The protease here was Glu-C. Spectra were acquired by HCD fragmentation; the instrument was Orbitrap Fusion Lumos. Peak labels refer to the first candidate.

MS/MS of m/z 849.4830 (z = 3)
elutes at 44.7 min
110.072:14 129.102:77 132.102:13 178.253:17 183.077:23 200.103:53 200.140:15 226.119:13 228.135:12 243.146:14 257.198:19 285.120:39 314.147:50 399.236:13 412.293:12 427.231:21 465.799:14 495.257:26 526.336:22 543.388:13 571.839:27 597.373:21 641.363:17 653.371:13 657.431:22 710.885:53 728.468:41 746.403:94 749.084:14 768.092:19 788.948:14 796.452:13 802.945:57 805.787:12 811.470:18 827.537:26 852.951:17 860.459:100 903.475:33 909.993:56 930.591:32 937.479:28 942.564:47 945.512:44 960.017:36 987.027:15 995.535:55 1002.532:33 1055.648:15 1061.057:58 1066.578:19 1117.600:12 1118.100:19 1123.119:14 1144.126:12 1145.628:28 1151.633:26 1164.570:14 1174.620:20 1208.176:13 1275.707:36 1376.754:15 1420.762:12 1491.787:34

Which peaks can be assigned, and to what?
b(2)^2 129.102
y(1) 132.102
internal-KA 200.140
internal-NK 243.146
b(2) 257.198
internal-KIGI 412.293
b(8)^2 465.799
y(5) 543.388
b(10)^2 571.839
b(11)^2 653.371
y(6) 657.431
b(12)^2 710.885
y(7) 728.468
b(13)^2 746.403
b(14)^2 802.945
y(8) 827.537
b(15)^2 860.459
b(16)^2 909.993
b(8) 930.591
y(9) 942.564
b(17)^2 945.512
b(18)^2 1002.532
y(10) 1055.648
b(19)^2 1066.578
b(20)^2 1123.119
y(21)^2 1145.628
b(21)^2 1151.633
b(22)^2 1208.176
b(12) 1420.762
b(13) 1491.787

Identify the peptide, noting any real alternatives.
#1 KKAYVRLAPDYDALDVANKIGII: 99%

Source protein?
Large ribosomal subunit protein uL23 (RPL23A, P62750), residues 134 to 156.

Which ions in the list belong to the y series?
y1, y5, y6, y7, y8, y9, y10 and y21.

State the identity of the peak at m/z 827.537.
The ion observed at m/z 827.537 is y(8). It represents the last 8 residues (VANKIGII), charge 1+.

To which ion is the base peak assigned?
The peak at m/z 860.459 comes from b(15)^2, that is, the first 15 residues (KKAYVRLAPDYDALD), charge 2+.